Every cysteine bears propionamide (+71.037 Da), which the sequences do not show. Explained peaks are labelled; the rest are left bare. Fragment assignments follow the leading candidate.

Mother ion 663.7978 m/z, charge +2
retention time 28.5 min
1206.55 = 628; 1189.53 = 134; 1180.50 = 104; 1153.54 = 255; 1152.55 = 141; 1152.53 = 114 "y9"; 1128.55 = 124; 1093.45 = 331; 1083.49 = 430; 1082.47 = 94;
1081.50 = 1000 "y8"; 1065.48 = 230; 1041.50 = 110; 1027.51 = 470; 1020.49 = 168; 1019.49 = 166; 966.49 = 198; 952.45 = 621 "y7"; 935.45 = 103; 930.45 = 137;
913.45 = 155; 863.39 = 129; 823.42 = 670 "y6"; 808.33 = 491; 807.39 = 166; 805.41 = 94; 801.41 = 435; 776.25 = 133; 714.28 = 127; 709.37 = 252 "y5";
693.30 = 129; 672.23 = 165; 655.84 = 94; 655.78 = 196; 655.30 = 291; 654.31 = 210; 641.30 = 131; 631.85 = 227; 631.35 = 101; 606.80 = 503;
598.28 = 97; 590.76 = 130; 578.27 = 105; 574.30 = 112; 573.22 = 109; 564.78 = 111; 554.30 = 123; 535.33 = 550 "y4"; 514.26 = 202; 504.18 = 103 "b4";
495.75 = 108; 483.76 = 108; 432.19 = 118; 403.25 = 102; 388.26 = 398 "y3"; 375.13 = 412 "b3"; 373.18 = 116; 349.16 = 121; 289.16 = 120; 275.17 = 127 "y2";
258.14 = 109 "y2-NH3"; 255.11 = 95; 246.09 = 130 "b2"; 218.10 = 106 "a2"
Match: CAEENCFIQK (confidence 99%)
PTMs: only the fixed ones
Theoretical neutral mass: 1325.5744 Da
Backbone bonds with an ion: 8 of 9
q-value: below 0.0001
Protein match: Complement C3 (C3, P01024)
Location: 1513-1522
Taxon: Homo sapiens
Observed mass: 1325.581 Da
Order not shown by the fragments: Q9-K10
Apparently also in the isolation window: TPTPEPAEVETR, charge 2, m/z 663.83; its peaks: y7 801.41, y8 930.45, y9 1027.51, y10 1128.55, b11 1152.55

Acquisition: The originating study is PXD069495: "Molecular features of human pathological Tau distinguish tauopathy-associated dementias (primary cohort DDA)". The sample derives from Homo sapiens. Sample conditions: material: cerebral cortex; clinical group: chronic traumatic encephalopathy; extract: sarkosyl-insoluble fraction. The digestion used trypsin. Mass spectrometer: timsTOF Pro.